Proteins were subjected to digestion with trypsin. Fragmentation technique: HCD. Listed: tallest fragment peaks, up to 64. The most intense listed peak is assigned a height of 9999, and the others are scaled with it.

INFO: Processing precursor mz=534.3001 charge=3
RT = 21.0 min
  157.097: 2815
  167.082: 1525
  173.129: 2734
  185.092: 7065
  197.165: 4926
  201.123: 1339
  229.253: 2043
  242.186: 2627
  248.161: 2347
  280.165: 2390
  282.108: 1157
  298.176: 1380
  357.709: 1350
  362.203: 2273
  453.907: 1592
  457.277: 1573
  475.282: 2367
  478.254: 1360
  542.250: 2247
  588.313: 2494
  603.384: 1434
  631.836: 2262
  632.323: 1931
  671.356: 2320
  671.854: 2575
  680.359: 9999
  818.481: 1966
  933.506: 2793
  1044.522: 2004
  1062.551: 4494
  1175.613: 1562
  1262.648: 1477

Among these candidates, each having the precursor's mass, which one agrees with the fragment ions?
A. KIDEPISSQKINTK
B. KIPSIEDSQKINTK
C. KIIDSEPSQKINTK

B, namely KIPSIEDSQKINTK.

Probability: 99%
Ion assignments:
- 157.097: int. PS-CO
- 167.082: int. PS-H2O
- 173.129: int. SI-CO
- 185.092: int. PS
- 201.123: int. SI
- 242.186: b2
- 248.161: y2
- 280.165: int. IPS-H2O
- 298.176: int. IPS
- 357.709: y6-NH3++
- 362.203: y3
- 453.907: y12+++
- 457.277: y4-H2O
- 475.282: y4
- 542.250: int. PSIED
- 588.313: y10++
- 603.384: y5
- 631.836: y11++
- 671.356: y12-H2O++
- 671.854: y12-NH3++
- 680.359: y12++
- 818.481: y7
- 933.506: y8
- 1044.522: y9-H2O
- 1062.551: y9
- 1175.613: y10
- 1262.648: y11